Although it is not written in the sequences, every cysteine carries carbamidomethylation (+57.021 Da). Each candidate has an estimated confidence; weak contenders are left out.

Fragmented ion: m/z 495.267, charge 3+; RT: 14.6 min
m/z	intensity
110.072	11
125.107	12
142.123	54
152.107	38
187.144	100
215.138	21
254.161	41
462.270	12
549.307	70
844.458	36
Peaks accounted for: 187.144 a2, 215.138 b2, 254.161 int(PR), 462.270 y4, 549.307 y10^2+, 844.458 y8
Proposed peptide: LTGDPRPVGEVSTR (0.90)
Mods: none
Formula: C62H106N20O22
Monoisotopic mass: 1482.7791 Da
Matched intensity: 71%
Cleavages seen: 4 of 13
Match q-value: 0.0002
Measured neutral mass: 1482.779 Da
Residues whose order the peaks leave open: L1-T2, G3-D4, P5-R6, P7-E10, V11-R14

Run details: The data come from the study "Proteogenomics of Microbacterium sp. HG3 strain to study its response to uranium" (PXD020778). Derived from Microbacterium sp. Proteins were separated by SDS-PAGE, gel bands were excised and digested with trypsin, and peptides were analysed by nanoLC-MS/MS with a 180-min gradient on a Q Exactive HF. Sample conditions: strain: HG3. Enzyme: trypsin. Source instrument: Q Exactive HF.